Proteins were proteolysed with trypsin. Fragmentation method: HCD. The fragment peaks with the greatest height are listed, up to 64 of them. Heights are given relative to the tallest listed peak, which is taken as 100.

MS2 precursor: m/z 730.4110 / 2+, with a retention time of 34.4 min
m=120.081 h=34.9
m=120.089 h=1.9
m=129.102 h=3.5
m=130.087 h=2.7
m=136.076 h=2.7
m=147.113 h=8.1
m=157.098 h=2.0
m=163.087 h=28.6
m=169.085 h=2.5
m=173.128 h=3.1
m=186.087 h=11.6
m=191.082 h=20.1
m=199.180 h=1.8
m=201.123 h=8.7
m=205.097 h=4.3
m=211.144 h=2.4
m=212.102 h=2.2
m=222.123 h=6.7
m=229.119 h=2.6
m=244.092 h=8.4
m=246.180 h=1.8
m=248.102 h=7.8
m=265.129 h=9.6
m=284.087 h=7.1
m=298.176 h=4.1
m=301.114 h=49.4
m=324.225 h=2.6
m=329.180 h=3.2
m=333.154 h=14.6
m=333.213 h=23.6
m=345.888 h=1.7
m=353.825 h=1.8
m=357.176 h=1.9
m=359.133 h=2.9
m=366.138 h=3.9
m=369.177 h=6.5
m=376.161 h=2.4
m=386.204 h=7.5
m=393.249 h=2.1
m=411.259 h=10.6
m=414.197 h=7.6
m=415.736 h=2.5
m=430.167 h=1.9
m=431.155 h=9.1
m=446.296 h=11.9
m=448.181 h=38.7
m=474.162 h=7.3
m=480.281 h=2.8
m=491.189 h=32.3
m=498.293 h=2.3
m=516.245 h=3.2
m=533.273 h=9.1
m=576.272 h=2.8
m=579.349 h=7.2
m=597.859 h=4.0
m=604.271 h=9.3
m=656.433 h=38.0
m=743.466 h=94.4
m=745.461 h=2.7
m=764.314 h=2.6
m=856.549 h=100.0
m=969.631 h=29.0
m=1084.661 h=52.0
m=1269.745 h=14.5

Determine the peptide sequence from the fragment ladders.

Precursor: m/z 730.4110; charge: 2+; neutral mass: 1458.807 Da.

y ladder, read from the C-terminal end, beginning with water plus a proton (19.018):
y1 147.113: +128.095 = K
y2 246.180: +99.067 = V
y3 333.213: +87.033 = S
y4 446.296: +113.083 = L/I
y6 656.433: +210.137 = a mass that would fit L/I + P
y7 743.466: +87.033 = S
y8 856.549: +113.083 = L/I
y9 969.631: +113.082 = L/I
y10 1084.661: +115.030 = D
y12 1269.745: +185.084 = a mass that would fit A + N, or G + Q
Gap from the last y ion to MH+: 190.07 = F with the terminal +43.01

Starting from a proton (1.007), the b series reads from the N-terminus:
b1 191.082: +190.075 = F with the terminal +43.01
b2 248.102: +57.020 = G
b3 376.161: +128.059 = Q
b4 491.189: +115.028 = D
b5 604.271: +113.082 = L/I

From these steps alone: [Carbamyl]-FGQDLLS<210.137>LSVK. Any L could be I.

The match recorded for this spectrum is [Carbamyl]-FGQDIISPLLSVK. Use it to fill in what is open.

The gap of 210.137 is PL, calculated 210.137.
Calculated mass 1458.808 Da; observed 1458.807 Da.

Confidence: high
Peak labels: {"imm F": 120.08, "y1-H2O+": 129.10, "y1-NH3+": 130.09, "y1+": 147.11, "a1+": 163.09, "internal-IS-CO": 173.13, "internal-GQ": 186.09, "b1+": 191.08, "internal-IS": 201.12, "internal-PL": 211.14, "internal-DI": 229.12, "internal-QD": 244.09, "y2+": 246.18, "b2+": 248.10, "internal-ISP": 298.18, "internal-GQD": 301.11, "internal-PLL": 324.23, "y3+": 333.21, "internal-QDI": 357.18, "b3-NH3+": 359.13, "b3+": 376.16, "internal-IISP": 411.26, "internal-GQDI": 414.20, "y4+": 446.30, "b4-NH3+": 474.16, "b4+": 491.19, "y11-H2O++": 597.86, "b5+": 604.27, "y6+": 656.43, "y7+": 743.47, "y8+": 856.55, "y9+": 969.63, "y10+": 1084.66, "y12+": 1269.75}